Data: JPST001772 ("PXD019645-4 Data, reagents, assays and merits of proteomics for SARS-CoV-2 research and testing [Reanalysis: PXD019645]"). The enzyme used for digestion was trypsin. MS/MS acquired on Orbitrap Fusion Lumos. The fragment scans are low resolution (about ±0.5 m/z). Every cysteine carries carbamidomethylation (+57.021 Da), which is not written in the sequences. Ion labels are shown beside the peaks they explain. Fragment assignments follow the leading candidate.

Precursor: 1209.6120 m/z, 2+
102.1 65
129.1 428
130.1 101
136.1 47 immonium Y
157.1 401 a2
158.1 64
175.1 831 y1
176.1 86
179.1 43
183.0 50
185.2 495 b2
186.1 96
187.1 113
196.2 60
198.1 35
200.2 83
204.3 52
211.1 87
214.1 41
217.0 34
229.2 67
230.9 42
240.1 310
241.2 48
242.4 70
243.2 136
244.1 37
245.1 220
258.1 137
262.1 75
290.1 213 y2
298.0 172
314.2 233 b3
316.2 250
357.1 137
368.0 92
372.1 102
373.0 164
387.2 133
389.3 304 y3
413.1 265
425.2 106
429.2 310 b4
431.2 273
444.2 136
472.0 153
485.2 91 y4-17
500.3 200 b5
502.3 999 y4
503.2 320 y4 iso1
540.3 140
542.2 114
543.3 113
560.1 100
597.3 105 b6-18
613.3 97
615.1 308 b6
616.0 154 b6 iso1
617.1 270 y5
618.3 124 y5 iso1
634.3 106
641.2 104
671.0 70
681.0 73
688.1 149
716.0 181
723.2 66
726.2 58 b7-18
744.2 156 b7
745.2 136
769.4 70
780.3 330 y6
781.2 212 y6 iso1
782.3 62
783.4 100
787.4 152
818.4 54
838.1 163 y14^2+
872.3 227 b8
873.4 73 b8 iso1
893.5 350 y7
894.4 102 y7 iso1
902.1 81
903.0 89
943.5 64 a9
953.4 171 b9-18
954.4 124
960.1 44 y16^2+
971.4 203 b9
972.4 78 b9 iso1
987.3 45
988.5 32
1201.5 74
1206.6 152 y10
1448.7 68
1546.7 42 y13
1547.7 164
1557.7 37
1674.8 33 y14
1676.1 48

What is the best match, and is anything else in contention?
ALEDADEKVQLANQIYDLVDR [confident, 99%]

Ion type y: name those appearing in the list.
y1, y2, y3, y4, y5, y6, y7, y10, y13, y14 and y16.

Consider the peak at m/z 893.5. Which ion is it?
Identity of m/z 893.5: y7 - the last 7 residues (IYDLVDR), charge 1+.

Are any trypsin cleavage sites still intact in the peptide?
1 (after K8).